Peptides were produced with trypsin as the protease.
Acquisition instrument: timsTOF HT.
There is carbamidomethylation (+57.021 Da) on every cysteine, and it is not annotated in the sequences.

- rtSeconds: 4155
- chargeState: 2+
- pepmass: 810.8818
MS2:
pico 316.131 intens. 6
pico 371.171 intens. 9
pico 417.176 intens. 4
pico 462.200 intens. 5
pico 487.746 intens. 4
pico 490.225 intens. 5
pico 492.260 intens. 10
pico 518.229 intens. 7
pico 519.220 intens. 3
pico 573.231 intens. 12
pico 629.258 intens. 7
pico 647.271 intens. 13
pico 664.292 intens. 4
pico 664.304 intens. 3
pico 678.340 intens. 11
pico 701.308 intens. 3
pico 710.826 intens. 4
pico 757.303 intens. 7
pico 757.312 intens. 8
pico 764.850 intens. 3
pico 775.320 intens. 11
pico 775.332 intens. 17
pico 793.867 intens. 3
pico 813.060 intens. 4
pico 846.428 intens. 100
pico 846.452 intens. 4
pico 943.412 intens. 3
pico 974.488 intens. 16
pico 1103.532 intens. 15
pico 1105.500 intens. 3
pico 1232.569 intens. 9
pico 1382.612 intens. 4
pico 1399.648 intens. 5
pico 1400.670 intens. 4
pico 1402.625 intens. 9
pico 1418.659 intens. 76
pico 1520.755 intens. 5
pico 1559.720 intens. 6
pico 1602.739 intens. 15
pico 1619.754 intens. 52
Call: TTWEEQPAWSVMR
Confidence in the match: firm, 99%
Other possibilities: none in contention
PTMs: none | Molecular formula: C72H105N19O22S | Monoisotopic mass: 1619.7402 Da | Error: +5.4 ppm | Matched intensity: 66% | Cleavages seen: 7 of 12 | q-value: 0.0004 | From protein: Tail fiber protein (A0AB39AI84) | Position in protein: 121-133 | Specificity: one end was not made by the enzyme | Order not shown by the fragments: P7-A8, S10-R13
Assignments: {"y4": 492.260, "y5": 678.340, "y7": 846.428, "y8": 974.488, "y8++": 487.746, "y9": 1103.532, "y10": 1232.569, "y11": 1418.659, "b4": 518.229, "b5": 647.271, "b6": 775.320, "b8": 943.412, "y11-NH3++": 701.308, "b3-H2O": 371.171, "b5-H2O": 629.258, "b6-H2O": 757.312, "int WE": 316.131, "int TWE": 417.176, "int WEEQ": 573.231}